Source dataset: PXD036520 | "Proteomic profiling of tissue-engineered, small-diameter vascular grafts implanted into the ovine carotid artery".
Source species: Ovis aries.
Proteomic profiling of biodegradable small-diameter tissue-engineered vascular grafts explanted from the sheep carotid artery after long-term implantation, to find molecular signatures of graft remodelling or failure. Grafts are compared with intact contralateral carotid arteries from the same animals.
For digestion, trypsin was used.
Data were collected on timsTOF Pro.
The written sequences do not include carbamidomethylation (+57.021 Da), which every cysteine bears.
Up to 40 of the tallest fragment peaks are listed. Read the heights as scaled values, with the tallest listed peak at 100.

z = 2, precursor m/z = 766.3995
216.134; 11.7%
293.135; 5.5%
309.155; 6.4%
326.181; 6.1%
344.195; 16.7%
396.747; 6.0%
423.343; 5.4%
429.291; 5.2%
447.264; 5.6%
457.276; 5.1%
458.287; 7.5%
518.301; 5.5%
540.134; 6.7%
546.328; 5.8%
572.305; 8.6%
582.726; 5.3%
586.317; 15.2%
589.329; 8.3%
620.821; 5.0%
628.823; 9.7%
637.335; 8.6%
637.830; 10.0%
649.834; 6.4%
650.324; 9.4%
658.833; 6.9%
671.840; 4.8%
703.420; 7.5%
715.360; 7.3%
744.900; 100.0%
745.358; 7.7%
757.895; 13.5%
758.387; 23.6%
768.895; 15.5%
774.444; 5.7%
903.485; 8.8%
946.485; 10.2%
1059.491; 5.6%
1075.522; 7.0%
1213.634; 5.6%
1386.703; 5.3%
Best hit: SKQLEEDIAAK(carb)EK (confidence 75%) or SKQLEEDIAAKEK(carb) (confidence 15%)
Organism: Ovis aries
Observed mass: 1530.784 Da
Fragment assignments for the first candidate: 344.195 (b3), 586.317 (b5), 757.895 (precursor-17^2+), 216.134 (b2), 946.485 (y8), 628.823 (b11^2+), 650.324 (y11-17^2+), 572.305 (y5-17), 589.329 (y5), 715.360 (b6), 1075.522 (y9), 658.833 (y11^2+), 649.834 (y11-18^2+), 326.181 (b3-18), 447.264 (y3), 518.301 (y4), 457.276 (b4)